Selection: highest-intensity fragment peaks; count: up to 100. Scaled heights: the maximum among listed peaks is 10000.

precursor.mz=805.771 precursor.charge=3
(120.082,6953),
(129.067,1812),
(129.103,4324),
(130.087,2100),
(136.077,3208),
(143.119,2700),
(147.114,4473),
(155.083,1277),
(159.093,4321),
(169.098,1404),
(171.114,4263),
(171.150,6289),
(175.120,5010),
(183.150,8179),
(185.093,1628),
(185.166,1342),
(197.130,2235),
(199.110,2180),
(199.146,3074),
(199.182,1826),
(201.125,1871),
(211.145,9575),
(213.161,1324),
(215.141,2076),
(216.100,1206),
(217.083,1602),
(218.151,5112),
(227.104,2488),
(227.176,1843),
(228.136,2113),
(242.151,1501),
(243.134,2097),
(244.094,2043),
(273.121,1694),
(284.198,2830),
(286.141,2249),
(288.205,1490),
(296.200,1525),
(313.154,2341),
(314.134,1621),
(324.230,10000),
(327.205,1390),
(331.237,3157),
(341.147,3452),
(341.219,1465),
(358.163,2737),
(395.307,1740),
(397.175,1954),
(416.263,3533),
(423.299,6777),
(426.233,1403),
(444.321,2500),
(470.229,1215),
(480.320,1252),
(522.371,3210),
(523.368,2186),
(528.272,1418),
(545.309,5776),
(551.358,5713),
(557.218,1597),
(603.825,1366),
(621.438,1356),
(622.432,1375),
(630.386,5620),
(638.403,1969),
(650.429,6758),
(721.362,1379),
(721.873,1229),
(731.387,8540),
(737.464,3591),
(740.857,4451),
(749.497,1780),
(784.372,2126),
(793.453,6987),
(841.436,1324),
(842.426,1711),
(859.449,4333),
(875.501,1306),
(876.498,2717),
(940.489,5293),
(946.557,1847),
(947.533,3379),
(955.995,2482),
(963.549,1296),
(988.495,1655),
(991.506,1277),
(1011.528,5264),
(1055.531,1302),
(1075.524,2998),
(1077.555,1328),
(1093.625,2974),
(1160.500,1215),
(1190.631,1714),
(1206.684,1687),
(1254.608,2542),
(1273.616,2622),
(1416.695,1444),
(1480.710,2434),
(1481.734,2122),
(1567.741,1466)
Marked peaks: y1 +K (147.114) | y2 +A (218.151) | y3 +L (331.237) | y4 +L (444.321) | y6 +GE (630.386) | y7 +Y (793.453) | y8 +M(+15.99) (940.489) | y9 +A (1011.528) | y11 +NE (1254.608) | y13 +PE (1480.710) | y13(2+) (740.857) | y14 +S (1567.741) | y14(2+) (784.372) | b2 +VV (199.146) | b3 +P (296.200) | b5 +IL (522.371) | b6 +V (621.438) | b8 +GA (749.497) | y1-18 (129.103) | y1-17 (130.087) | y2-17 (201.125) | y9-64 (947.533) | a2 (171.150) | VGA internal (228.136) | PIL internal (324.230) | VGAV internal (327.205) | PEN internal (341.147) | LVGA internal (341.219) | VPIL internal (423.299) | PILVG internal (480.320) | PILVGA internal (551.358) | imm Y (136.077)
Match: VVPILVGAVSPENEAM(+15.99)YGELLAK
Match probability: 0.99
Mods: oxidation on M16 | Formula: C109H179N25O34S | Monoisotopic mass: 2414.2767 Da | Bond coverage: 16 of 22 | Neutral mass: 2414.291 Da | Residues whose order the peaks leave open: G7-A8, P11-E12, N13-E14, G18-E19

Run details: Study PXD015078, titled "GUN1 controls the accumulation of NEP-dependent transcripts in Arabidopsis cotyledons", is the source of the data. The specimen is from Arabidopsis thaliana. Sample conditions: strain: Col-0; genotype: wild type; material: seedlings (cotyledons); treatment: lincomycin; time: 6 days after sowing; extract: soluble protein fraction. The protein sample was treated with trypsin for digestion. The instrument used was Q Exactive.